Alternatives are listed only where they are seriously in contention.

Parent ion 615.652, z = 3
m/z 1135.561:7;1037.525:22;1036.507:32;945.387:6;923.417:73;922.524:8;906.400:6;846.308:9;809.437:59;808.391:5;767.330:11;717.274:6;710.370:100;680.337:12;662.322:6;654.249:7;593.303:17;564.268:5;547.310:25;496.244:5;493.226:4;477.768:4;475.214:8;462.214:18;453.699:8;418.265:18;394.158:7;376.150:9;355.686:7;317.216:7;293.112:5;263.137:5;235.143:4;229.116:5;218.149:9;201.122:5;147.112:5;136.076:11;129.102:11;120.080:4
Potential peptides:
1. GVLHDASQDLVYETVAK - 99%
PTMs: none
Calculated mass: 1843.9316 Da
Intensity explained: 85%
Protein: Kinesin-like protein KIF9 (KIF9, Q9HAQ2)
Location: 59-75
Stretches of unproven order: G1-A6
Annotation:
- 129.102: a2
- 136.076: imm. Y
- 147.112: y1
- 201.122: y2-NH3
- 218.149: y2
- 229.116: internal-DL
- 235.143: internal-VY-CO
- 263.137: internal-VY
- 293.112: internal-YE
- 317.216: y3
- 355.686: y6++
- 376.150: internal-YET-H2O
- 394.158: internal-YET
- 418.265: y4
- 453.699: b9-NH3++
- 462.214: b9++
- 493.226: internal-VYET
- 547.310: y5
- 593.303: b6
- 662.322: b7-H2O
- 680.337: b7
- 710.370: y6
- 808.391: b8
- 809.437: y7
- 906.400: b9-NH3
- 922.524: y8
- 923.417: b9
- 1036.507: b10
- 1135.561: b11

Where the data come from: This one is from Homo sapiens. The method of fragmentation was HCD.